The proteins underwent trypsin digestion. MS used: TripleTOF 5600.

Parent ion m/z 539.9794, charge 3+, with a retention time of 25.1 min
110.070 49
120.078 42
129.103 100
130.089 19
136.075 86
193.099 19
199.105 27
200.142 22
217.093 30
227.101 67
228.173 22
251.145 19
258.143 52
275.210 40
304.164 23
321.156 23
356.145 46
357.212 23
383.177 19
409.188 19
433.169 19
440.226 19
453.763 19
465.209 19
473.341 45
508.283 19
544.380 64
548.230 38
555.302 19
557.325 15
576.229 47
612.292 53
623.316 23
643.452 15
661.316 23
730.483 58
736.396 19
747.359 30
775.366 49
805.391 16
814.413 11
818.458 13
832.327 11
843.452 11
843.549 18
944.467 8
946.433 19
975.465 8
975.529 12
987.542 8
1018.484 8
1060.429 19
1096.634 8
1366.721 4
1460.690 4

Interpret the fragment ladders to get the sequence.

Charge 3+ and m/z 539.9794 put the neutral mass of the precursor at 1616.916 Da.

Reading the y ions from the C-terminus, with water plus a proton (19.018) as the start:
y2 275.210: +256.192 = possibly K + K
y4 473.341: +198.131 = possibly V + V
y5 544.380: +71.039 = A
y6 643.452: +99.072 = V
y7 730.483: +87.031 = S
Last y -> MH+ (whole peptide): 887.44 = a gap that this step does not resolve

b series, read from the N-terminus, beginning at a proton (1.007):
b2 200.142: +199.135 = possibly A + K
b(n) 612.292: +412.150 = a gap that this step does not resolve
b(n) 775.366: +163.074 = Y
b(n) 975.465: +200.099 = possibly A + E, or L/I + S, or T + V

The complement of y 730.483 lies 113.08 from b 775.366: L/I

Reading, N- to C-terminus: <gap 199.135><gap 412.150>YLSVA<gap 198.131><gap 256.192> (unresolved stretches are given as masses). L = Leu or Ile.

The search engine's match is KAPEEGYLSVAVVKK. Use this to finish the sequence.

- KA: calculated 199.132, observed 199.135
- PEEG: calculated 412.159, observed 412.150
- VV: calculated 198.137, observed 198.131
- KK: calculated 256.190, observed 256.192
Total: 1616.914 Da calculated, 1616.916 Da from the precursor.

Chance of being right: 0.99
Explained peaks:
129.103: y1-H2O+
136.075: Imm-Y
544.380: y5+
730.483: y7+
612.292: b6+
258.143: SVA internal
775.366: b7+
576.229: PEEGY internal
356.145: PEE internal
473.341: y4+
275.210: y2+
357.212: SVAV internal
200.142: b2+
643.452: y6+
975.465: b9+